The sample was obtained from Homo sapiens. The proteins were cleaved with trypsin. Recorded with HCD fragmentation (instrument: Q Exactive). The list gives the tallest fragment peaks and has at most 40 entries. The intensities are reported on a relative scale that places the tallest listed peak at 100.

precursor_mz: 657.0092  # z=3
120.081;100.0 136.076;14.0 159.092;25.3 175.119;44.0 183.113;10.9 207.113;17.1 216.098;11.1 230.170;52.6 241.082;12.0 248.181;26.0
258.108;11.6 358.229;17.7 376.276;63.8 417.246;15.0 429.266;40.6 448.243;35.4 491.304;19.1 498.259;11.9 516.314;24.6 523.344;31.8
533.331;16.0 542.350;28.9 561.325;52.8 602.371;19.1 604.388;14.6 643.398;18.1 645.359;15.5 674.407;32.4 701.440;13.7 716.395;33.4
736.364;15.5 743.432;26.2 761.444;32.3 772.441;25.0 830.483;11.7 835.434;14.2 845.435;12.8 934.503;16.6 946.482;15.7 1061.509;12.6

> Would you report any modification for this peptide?
Yes, report a TMT 6/10/11-plex tag on the N-terminus.

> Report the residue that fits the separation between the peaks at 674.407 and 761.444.
The match is serine (S): gap 87.037, residue mass 87.032.

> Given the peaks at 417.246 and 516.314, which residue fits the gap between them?
Peak-to-peak difference 99.068; matches valine (V), residue mass 99.068.

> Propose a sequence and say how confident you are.
[TMT6plex]-MSILSFDTEAEVLER
Chance of being right: 99%

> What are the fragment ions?
120.081 -> Imm-F, 175.119 -> y1, 230.170 -> whole tag, 417.246 -> y3, 448.243 -> b2, 516.314 -> y4, 533.331 -> a3, 561.325 -> b3, 645.359 -> y5, 674.407 -> b4, 716.395 -> y6, 743.432 -> b5-H2O, 761.444 -> b5, 845.435 -> y7, 946.482 -> y8, 1061.509 -> y9

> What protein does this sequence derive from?
4-trimethylaminobutyraldehyde dehydrogenase (ALDH9A1, P49189), residues 397 to 411.

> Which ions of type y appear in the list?
y1, y3, y4, y5, y6, y7, y8 and y9.